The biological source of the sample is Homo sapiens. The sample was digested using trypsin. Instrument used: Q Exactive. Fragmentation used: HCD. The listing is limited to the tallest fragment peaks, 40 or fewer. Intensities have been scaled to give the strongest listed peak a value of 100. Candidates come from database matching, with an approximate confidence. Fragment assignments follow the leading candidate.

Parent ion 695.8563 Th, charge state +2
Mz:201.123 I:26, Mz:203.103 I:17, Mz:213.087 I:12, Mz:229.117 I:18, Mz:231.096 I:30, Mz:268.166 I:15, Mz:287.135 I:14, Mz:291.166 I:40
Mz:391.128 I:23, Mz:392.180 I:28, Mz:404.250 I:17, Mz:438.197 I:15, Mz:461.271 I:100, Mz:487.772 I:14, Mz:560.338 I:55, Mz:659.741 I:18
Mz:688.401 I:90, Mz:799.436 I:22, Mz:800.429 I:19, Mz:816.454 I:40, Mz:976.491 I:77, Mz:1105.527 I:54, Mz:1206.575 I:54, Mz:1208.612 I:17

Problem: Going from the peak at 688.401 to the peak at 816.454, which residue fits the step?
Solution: Here the gap is 128.053, a match for glutamine (Q) with its residue mass of 128.059.

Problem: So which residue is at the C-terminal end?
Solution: The residue is lysine (K).

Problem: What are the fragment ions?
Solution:
* 291.166 = y(3)
* 404.250 = y(4)
* 461.271 = y(5)
* 560.338 = y(6)
* 688.401 = y(8)
* 816.454 = y(9)
* 976.491 = y(10)
* 1105.527 = y(11)
* 1206.575 = y(12)
* 799.436 = y(9)-NH3
* 268.166 = b(3)-H2O
* 203.103 = internal-TE-CO
* 213.087 = internal-TE-H2O
* 231.096 = internal-TE
* 391.128 = internal-TEC[+57.0215]

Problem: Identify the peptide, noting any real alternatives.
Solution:
1. ALTEC[+57.0215]QGAVGLGSK | almost certain